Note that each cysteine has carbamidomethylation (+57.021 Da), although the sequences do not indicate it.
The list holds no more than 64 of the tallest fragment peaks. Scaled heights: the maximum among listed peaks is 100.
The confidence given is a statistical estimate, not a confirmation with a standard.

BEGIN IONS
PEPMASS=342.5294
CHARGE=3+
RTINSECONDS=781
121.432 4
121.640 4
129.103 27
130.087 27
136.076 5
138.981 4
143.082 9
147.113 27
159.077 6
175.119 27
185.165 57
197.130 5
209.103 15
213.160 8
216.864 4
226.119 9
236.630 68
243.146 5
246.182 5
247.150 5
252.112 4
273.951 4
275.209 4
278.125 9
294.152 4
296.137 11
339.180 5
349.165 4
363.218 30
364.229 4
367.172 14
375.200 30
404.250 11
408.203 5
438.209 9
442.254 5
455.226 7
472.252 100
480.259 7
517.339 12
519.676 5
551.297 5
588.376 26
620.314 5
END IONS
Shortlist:
* AASAHAIGTVK 99%
Mods: none | Formula: C44H76N14O14 | Calculated mass: 1024.5665 Da | Error: -0.2 ppm | Matched intensity: 35% | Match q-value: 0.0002 | Source protein: cAMP-dependent protein kinase type II-beta regulatory subunit (PRKAR2B, P31323) | Protein's organism: Homo sapiens
Peak identities:
363.218  y7^2
129.103  y1-H2O
147.113  y1
130.087  y1-NH3
588.376  y6
367.172  int. ASAH
517.339  y5
404.250  y4
296.137  int. SAH
278.125  int. SAH-H2O
143.082  b2
438.209  b5
442.254  y9^2
246.182  y2

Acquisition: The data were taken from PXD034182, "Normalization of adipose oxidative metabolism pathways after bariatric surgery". The specimen is from Homo sapiens. Conditions of this sample: material: subcutaneous abdominal adipose tissue; clinical group: morbid obesity; time: baseline (at surgery). enzyme=trypsin. MS2 spectra: HCD, acquired on Q Exactive HF.